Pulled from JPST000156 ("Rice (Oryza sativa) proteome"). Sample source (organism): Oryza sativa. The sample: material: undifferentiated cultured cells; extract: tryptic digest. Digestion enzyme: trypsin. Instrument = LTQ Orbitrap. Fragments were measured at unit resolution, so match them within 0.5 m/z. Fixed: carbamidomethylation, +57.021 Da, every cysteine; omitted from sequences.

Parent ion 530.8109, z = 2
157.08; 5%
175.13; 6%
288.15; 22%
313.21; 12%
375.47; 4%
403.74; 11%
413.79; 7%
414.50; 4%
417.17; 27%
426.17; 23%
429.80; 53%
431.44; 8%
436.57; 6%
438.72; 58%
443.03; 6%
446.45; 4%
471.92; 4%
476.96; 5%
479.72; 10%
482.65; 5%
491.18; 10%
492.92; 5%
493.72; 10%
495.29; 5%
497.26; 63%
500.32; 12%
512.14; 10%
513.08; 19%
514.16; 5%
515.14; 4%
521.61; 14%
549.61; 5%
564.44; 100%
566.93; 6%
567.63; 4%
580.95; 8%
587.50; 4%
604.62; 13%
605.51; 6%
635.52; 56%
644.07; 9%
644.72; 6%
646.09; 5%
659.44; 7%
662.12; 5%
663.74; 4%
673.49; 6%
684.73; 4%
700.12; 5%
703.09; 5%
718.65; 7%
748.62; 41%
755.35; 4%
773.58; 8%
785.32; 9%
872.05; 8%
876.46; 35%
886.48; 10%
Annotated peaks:
mz,ion
175.13,y1
288.15,y2
313.21,b3
417.17,y3
426.17,b4
429.80,y7-18(2+)
438.72,y7(2+)
495.29,y8(2+)
497.26,b5
521.61,prec-18(2+)
564.44,y4
635.52,y5
748.62,y6
755.35,b7-18
773.58,b7
876.46,y7
886.48,b8
What it could be:
#1 AIQLAFELR [99%]
Elemental formula: C49H81N13O13; Matched intensity: 66%